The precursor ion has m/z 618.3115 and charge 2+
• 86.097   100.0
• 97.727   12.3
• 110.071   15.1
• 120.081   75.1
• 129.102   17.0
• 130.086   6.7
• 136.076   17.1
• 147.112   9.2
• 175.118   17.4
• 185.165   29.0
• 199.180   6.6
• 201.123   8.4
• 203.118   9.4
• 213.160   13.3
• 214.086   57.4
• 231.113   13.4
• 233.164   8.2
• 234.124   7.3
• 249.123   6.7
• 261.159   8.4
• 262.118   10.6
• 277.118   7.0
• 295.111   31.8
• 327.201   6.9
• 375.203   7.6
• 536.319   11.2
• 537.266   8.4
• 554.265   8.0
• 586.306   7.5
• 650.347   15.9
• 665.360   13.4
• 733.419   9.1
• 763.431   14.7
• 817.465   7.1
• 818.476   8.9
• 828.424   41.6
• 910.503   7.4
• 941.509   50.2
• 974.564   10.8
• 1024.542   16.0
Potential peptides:
1. FM[+15.9949]IYELFTR (99%)
Monoisotopic mass: 1234.6056 Da; Error: +2.3 ppm; Bond coverage: 5 of 8; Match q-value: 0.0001; Stretches of unproven order: F1-M2, L6-T8
Peak labels:
| m/z | ion |
|---|---|
| 86.097 | imm. L/I |
| 120.081 | imm. F |
| 136.076 | imm. Y |
| 175.118 | y1 |
| 231.113 | b2-CH4SO |
| 233.164 | internal-LF-CO |
| 249.123 | internal-FT |
| 261.159 | internal-LF |
| 295.111 | b2 |
| 536.319 | y4 |
| 586.306 | precursor-CH4SO^2 |
| 665.360 | y5 |
| 828.424 | y6 |
| 941.509 | y7 |
Further peaks fit a co-eluting peptide: VLNFLIENFK/2 at m/z 618.85, with y1 147.112, b2 213.160, b3 327.201, y4 537.266, y5 650.347, y6 763.431, y7 910.503, y8 1024.542

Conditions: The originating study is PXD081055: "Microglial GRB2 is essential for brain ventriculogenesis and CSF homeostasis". The specimen is from Mus musculus. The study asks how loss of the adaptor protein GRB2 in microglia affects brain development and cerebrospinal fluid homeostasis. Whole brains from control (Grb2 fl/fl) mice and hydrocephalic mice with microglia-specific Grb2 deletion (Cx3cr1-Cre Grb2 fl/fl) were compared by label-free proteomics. Sample conditions: material: whole brain; genotype: wild type (Grb2 fl/fl control). Peptides were produced with trypsin as the protease. Spectra were recorded on Q Exactive Plus using HCD fragmentation.